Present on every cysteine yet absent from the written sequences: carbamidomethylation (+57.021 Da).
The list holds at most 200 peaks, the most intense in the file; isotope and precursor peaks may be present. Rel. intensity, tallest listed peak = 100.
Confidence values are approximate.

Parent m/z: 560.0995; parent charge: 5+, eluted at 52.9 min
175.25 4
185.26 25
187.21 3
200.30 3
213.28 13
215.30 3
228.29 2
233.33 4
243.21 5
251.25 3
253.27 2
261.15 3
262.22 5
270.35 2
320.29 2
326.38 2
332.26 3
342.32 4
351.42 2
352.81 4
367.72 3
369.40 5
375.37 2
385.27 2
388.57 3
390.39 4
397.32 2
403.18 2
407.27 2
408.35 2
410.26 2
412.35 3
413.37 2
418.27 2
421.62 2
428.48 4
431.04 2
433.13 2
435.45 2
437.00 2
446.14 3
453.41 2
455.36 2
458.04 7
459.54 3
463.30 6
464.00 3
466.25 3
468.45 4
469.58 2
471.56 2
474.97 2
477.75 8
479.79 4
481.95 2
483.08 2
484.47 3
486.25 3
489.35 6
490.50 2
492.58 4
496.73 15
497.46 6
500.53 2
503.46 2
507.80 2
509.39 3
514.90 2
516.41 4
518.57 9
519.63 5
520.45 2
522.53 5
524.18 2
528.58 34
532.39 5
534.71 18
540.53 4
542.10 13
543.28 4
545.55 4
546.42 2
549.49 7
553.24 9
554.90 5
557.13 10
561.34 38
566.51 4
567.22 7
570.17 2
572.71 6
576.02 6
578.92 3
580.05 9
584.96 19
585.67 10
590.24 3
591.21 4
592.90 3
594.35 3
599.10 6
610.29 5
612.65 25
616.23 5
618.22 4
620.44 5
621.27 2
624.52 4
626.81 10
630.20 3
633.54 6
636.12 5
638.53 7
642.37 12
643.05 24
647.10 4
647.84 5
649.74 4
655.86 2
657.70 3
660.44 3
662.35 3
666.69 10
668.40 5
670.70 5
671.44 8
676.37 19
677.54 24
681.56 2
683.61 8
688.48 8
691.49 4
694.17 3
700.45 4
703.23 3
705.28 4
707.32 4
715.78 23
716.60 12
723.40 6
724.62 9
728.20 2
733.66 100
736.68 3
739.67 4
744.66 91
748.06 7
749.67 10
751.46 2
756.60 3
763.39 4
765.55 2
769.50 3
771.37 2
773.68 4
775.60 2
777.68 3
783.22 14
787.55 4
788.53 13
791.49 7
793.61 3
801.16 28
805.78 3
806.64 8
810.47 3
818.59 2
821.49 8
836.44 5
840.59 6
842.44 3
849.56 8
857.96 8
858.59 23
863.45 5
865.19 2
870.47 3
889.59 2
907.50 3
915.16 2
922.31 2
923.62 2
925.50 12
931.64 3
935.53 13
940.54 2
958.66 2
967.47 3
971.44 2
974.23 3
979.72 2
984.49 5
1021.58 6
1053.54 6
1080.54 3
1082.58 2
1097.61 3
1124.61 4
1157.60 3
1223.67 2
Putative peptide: VLRPPGGGSNFNLGFDLPKEQQGGRR
Certainty: 0.99
Modified residues: none; Chemical formula: C122H194N40O36; Theoretical neutral mass: 2795.4579 Da; Share of listed intensity explained: 27%; Backbone bonds with an ion: 15 of 25; Source protein: Jupiter microtubule associated homolog 1 (JPT1, A0A6J0UMN9); Location: 20-45
Ions assigned: 744.66: y13 2+ | 528.58: y9 2+ | 801.16: y14 2+ | 185.26: a2 or b3 2+ | 677.54: b7 | 584.96: y10 2+ | 534.71: y14 3+ | 496.73: y13 3+ | 213.28: b2 | 935.53: b10 | 542.10: b11 2+ | 642.37: y11 2+ | 688.48: y18 3+ | 857.96: y15 2+ | 821.49: b9 | 369.40: b3 | 620.44: b6 | 175.25: y1 | 621.27: b6 isotope | 958.66: y8

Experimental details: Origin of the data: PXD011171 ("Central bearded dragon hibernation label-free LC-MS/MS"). Biological source: Pogona vitticeps. Cleavage enzyme: trypsin. Measurements were performed with Orbitrap Fusion Lumos as the instrument. Fragment masses are of low resolution, good to about 0.5 m/z.